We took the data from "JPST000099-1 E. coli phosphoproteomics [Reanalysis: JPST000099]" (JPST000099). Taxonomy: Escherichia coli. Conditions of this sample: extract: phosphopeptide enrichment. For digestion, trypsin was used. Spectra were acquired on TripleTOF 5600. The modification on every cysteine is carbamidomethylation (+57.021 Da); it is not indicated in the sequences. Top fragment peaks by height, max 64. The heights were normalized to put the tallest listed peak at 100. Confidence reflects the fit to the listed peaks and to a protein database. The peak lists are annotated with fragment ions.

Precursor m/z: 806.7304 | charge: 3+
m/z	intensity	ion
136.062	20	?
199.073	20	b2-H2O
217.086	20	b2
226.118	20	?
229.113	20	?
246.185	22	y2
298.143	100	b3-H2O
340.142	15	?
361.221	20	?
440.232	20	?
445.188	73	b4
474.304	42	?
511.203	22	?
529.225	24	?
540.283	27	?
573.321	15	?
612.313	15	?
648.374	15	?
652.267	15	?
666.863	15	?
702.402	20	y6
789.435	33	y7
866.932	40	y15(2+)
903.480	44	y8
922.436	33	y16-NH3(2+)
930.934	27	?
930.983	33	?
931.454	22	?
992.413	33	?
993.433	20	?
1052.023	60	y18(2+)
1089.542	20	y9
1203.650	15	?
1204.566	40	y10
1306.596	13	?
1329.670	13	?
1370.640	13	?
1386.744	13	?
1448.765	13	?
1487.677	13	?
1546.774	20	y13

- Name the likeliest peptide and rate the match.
  DTVEIQGEVDKDWNSVEIDVK, firm

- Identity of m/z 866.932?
  That peak, m/z 866.932, is y15(2+): the last 15 residues (GEVDKDWNSVEIDVK), charge 2+.

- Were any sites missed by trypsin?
  The number of missed sites is 1: after K11.

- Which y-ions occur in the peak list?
  y2, y6, y7, y8, y9, y10, y13, y15 and y18.

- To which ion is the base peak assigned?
  The identity of the m/z 298.143 peak is b3-H2O: the first 3 residues (DTV), charge 1+ after loss of water.